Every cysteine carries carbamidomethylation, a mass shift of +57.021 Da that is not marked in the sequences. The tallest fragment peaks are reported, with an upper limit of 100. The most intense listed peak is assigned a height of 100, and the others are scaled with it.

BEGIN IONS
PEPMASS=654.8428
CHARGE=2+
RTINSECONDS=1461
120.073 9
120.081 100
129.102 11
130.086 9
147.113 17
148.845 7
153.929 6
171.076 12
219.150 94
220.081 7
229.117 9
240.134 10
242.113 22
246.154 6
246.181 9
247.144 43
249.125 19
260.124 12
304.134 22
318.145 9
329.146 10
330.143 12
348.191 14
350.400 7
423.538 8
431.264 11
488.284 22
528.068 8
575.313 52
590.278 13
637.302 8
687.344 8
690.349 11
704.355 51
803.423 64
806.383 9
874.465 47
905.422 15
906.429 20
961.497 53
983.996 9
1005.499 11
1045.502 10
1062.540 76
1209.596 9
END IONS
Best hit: VFTSAVESGGQVK, 0.99
Mods: none
Chemical formula: C57H93N15O20
Calculated mass: 1307.6721 Da
Mass error: -0.8 ppm
Share of listed intensity explained: 77%
Cleavages seen: 11 of 12
Precursor neutral mass: 1307.671 Da
Residues whose order the peaks leave open: G10-Q11
Ions assigned:
120.081  imm(F)
129.102  y1-H2O
130.086  y1-NH3
147.113  y1
219.150  a2
229.117  int VE
242.113  int TSA-H2O
246.181  y2
247.144  b2
249.125  int FT
260.124  int TSA
330.143  int SGGQ
348.191  b3
431.264  y4
488.284  y5
575.313  y6
704.355  y7
803.423  y8
874.465  y9
961.497  y10
1045.502  b11-H2O
1062.540  y11
1209.596  y12

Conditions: Protease used: trypsin. Instrument and fragmentation method: Q Exactive HF, HCD.